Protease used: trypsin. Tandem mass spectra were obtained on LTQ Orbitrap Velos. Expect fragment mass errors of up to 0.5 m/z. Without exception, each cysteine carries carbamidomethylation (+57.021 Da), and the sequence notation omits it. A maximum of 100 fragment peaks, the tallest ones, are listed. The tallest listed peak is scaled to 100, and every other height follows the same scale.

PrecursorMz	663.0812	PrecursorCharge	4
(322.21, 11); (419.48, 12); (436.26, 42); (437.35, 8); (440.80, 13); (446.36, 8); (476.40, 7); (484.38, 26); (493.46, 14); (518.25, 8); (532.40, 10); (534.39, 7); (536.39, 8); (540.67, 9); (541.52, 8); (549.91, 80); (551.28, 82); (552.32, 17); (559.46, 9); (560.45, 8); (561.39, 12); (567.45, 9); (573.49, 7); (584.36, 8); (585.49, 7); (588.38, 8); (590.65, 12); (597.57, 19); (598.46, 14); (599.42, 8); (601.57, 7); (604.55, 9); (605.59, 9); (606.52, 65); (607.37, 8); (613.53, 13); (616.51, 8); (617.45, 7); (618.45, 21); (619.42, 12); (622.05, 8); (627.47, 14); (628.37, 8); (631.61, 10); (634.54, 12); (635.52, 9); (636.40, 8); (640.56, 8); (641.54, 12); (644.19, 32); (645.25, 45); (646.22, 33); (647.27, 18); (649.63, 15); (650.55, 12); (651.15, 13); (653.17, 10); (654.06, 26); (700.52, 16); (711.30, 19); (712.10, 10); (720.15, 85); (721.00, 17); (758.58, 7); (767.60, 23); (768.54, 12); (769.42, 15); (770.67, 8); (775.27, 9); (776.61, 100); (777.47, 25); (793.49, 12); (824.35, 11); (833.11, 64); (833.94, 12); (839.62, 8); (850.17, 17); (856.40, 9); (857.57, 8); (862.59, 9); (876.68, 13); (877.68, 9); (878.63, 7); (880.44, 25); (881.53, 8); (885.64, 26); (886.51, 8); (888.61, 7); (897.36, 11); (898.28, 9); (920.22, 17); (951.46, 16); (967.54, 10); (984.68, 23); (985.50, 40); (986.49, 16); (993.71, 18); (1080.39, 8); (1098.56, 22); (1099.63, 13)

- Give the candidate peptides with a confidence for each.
  HINTTSDSEILLNIFASELDNFR
Posterior probability: 0.99

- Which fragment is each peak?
  y(13)++ or b(14)++ 776.61, y(12)++ or b(13)++ 720.15, y(4) 551.28, b(10)++ or y(9)++ 549.91, b(11)++ 606.52, y(14)++ 833.11, y(3) 436.26, b(9) 985.50, b(16)++ 885.64, y(7) 880.44, y(9) or b(10) 1098.56, b(18)++ 993.71, y(4) M+1 552.32, b(15)++ 850.17, b(9) M+1 986.49, y(8) 951.46, b(7) 769.42, b(9)++ 493.46, y(6) 793.49, y(2) 322.21, b(8) 856.40, y(7) M+1 881.53, y(3) M+1 437.35, y(15)-H2O++ 888.61, y(8)++ 476.40

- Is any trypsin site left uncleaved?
  No.

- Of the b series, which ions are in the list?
  b7, b8, b9, b11, b15, b16 and b18.